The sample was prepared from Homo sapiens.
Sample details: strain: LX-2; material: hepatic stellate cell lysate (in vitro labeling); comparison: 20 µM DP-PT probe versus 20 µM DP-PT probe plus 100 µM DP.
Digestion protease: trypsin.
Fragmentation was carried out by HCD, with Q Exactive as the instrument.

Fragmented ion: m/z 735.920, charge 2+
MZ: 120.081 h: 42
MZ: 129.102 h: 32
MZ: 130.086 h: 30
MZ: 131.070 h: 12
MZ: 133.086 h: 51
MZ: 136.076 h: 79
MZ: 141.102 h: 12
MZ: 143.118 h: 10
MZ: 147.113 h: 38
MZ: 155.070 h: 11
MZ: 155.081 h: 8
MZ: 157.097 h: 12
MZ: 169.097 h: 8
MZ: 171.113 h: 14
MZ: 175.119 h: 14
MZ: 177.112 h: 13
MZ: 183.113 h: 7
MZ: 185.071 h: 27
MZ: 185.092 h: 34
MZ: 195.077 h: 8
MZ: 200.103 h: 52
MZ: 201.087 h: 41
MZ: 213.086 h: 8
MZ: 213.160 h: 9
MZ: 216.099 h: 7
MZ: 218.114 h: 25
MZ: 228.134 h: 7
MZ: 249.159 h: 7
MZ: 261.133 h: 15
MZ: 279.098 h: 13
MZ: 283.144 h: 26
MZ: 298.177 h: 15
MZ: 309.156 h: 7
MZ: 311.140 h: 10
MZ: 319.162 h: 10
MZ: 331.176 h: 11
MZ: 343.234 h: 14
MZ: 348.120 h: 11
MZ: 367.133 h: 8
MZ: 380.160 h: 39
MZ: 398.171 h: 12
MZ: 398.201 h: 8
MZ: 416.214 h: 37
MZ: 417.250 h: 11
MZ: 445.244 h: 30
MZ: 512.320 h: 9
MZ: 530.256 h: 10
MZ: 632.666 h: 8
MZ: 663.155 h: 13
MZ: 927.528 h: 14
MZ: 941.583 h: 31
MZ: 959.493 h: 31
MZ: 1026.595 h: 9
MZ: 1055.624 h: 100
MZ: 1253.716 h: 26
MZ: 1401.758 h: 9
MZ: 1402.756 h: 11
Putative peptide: SPLFVGK[Methyl]VVNPTQA
Probability: 85%
Also possible: none of these, probability 15%
Calculated monoisotopic mass: 1469.8242 Da
Explained intensity: 44%
Bond coverage: 8 of 13
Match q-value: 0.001
Protein: Alpha-1-antiproteinase (SERPINA1, P34955)
Position in protein: 403-416
Organism: Bos taurus
Order not fixed by the main ion series: S1-P2, G6-V9, Q13-A14
Peaks accounted for:
ion	m/z
b10	1055.624
y2-H2O	200.103
imm(F)	120.081
y2-NH3	201.087
y4	416.214
b2	185.092
b9	941.583
b4	445.244
b12	1253.716
y2	218.114
b3	298.177
y9	927.528
a2	157.097
a4	417.250
y3	319.162
y5	530.256
y10	1026.595
y4-H2O	398.201